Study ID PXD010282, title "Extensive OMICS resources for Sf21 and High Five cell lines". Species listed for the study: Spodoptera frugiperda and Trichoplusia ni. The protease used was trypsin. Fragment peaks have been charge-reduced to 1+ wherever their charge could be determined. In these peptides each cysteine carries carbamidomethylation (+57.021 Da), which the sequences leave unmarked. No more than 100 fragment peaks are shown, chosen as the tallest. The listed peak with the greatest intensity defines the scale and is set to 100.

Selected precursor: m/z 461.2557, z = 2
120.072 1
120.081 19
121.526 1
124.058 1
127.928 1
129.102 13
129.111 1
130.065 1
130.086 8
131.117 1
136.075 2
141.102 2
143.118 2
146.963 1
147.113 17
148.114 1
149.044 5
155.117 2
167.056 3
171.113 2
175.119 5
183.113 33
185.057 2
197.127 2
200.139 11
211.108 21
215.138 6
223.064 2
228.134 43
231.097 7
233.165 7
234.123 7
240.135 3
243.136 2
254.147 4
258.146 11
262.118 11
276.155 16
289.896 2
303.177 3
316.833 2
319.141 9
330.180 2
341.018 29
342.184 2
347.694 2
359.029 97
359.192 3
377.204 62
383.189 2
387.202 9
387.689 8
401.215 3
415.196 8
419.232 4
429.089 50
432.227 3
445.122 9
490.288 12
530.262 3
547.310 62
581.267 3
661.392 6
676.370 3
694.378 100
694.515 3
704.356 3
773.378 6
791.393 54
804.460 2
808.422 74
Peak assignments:
  147.113 y1
  276.155 y2
  377.204 y3
  490.288 y4
  547.310 y5
  694.378 y6
  347.694 y6²⁺
  808.422 y7
  228.134 b2
  432.227 b4
  129.102 y1-H2O
  130.086 y1-NH3
  258.146 y2-H2O
  359.192 y3-H2O
  676.370 y6-H2O
  791.393 y7-NH3
  211.108 b2-NH3
  415.196 b4-NH3
  200.139 a2
  143.118 GI-CO internal
  171.113 GI internal
  197.127 IT-H2O internal
  215.138 IT internal
  231.097 TE internal
  234.123 NF-CO internal
  262.118 NF internal
  319.141 NFG internal
  419.232 FGIT internal
  120.081 Imm-F
Rank 1: LNFGITEK (99%)
PTMs: none
Formula: C42H68N10O13
Monoisotopic mass: 920.4967 Da
Mass error: +0.1 ppm
Backbone bonds with an ion: 7 of 7
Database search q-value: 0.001
Measured neutral mass: 920.497 Da
Residues whose order the peaks leave open: none